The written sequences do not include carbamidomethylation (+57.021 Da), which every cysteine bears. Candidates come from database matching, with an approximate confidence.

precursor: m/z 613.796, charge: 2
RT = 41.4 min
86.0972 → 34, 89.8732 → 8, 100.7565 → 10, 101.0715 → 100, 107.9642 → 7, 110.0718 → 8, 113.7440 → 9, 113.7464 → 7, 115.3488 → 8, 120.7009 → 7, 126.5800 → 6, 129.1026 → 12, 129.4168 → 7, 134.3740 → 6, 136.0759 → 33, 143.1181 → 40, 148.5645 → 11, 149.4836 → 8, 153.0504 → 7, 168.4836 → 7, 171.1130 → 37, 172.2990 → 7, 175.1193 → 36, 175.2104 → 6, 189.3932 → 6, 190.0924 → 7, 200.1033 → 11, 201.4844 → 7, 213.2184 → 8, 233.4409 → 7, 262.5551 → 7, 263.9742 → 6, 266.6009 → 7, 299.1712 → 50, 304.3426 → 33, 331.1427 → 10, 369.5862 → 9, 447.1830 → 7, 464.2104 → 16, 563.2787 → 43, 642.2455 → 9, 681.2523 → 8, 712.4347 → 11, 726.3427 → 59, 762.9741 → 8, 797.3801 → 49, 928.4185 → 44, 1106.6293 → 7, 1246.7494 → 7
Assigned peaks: 101.07: imm(Q), 136.08: imm(Y), 143.12: a2, 171.11: b2, 175.12: y1, 200.10: int(AQ), 299.17: b3, 331.14: int(AQM), 447.18: y4-NH3, 464.21: y4, 563.28: y5, 726.34: y6, 797.38: y7, 928.42: y8
Candidate: VAQMAYVSSDR 99%
Mods: none
Calculated mass: 1225.5761 Da
Bonds covered: 7 of 10
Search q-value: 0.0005

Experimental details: Proteins were proteolysed with trypsin. Acquired on Q Exactive.